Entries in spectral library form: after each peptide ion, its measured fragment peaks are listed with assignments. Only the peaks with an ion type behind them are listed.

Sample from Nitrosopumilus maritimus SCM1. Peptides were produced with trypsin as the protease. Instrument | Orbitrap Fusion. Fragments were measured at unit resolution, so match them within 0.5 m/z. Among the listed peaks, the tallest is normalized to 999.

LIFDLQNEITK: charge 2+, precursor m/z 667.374
* 120.1|434 "imm. F"
* 129.1|101 "y1-H2O"
* 147.1|115 "y1"
* 199.2|999 "a2"
* 227.1|402 "b2"
* 248.1|92 "y2"
* 361.2|59 "y3"
* 489.3|60 "b4"
* 490.3|67 "y4"
* 604.4|186 "y5"
* 715.4|86 "y6-NH3"
* 732.4|156 "y6"
* 845.5|276 "y7"
* 846.5|117 "y7 M+1"
* 942.6|185 "y8-H2O"
* 960.5|351 "y8"
* 961.6|204 "y8 M+1"
* 1107.6|962 "y9"
* 1108.6|626 "y9 M+1"
* 1220.7|63 "y10"
Estimated probability: 0.99

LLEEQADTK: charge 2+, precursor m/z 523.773
* 147.1|49 "y1"
* 199.2|938 "a2"
* 227.2|318 "b2"
* 248.2|226 "y2"
* 356.3|41 "b3"
* 363.3|88 "y3"
* 434.3|133 "y4"
* 545.3|68 "y5-NH3"
* 562.3|104 "y5"
* 563.4|44 "y5 M+1"
* 673.4|55 "y6-H2O"
* 691.4|290 "y6"
* 692.3|77 "y6 M+1"
* 802.4|182 "y7-H2O"
* 820.4|999 "y7"
* 933.5|275 "y8"
* 934.5|141 "y8 M+1"
Estimated probability: 0.99

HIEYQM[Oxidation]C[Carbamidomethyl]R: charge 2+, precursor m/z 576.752
* 158.1|21 "y1-NH3"
* 175.1|34 "y1"
* 223.2|999 "a2"
* 251.2|477 "b2"
* 335.2|23 "y2"
* 362.2|141 "b3-H2O"
* 380.2|61 "b3"
* 482.2|31 "y3"
* 543.3|22 "b4"
* 567.8|52 "p-H2O 2+"
* 610.3|39 "y4"
* 671.4|39 "b5"
* 773.4|162 "y5"
* 774.4|60 "y5 M+1"
* 902.4|708 "y6"
* 903.4|320 "y6 M+1"
* 1015.5|260 "y7"
* 1016.5|190 "y7 M+1"
Estimated probability: 0.99

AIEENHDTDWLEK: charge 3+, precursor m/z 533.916
* 129.2|200 "y1-H2O"
* 147.1|240 "y1"
* 157.2|999 "a2"
* 159.1|141 "imm. W"
* 185.1|226 "b2"
* 258.1|213 "y2-H2O"
* 276.2|173 "y2"
* 389.3|167 "y3"
* 522.3|136 "y8 2+"
* 575.4|176 "y4"
* 579.3|163 "y9 2+"
* 643.9|78 "y10 2+"
* 690.4|96 "y5"
* 694.4|71 "b6"
* 699.4|475 "y11-H2O 2+"
* 708.3|716 "y11 2+"
* 764.9|106 "y12 2+"
* 791.5|83 "y6"
* 906.5|140 "y7"
* 907.5|82 "y7 M+1"
* 1140.5|75 "y9-NH3"
Estimated probability: 0.99

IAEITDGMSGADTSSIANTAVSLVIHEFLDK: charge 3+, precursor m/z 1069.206
* 157.1|154 "a2"
* 185.1|476 "b2"
* 314.2|999 "b3"
* 399.3|212 "a4"
* 427.4|214 "b4"
* 522.4|174 "y4"
* 788.5|414 "y6"
* 901.6|379 "y7"
* 902.5|160 "y7 M+1"
* 1000.6|231 "y8"
* 1023.2|164 "y19 2+"
* 1080.6|150 "y20 2+"
* 1188.2|463 "y23 2+"
* 1200.7|510 "y10"
* 1201.7|283 "y10 M+1"
* 1282.1|272 "y25 2+"
* 1299.8|316 "y11"
* 1339.7|281 "y26 2+"
* 1370.8|256 "y12"
* 1371.8|162 "y12 M+1"
* 1390.2|397 "y27 2+"
* 1471.9|153 "y13"
* 1585.9|225 "y14"
* 1656.9|373 "y15"
* 1657.9|250 "y15 M+1"
Estimated probability: 0.99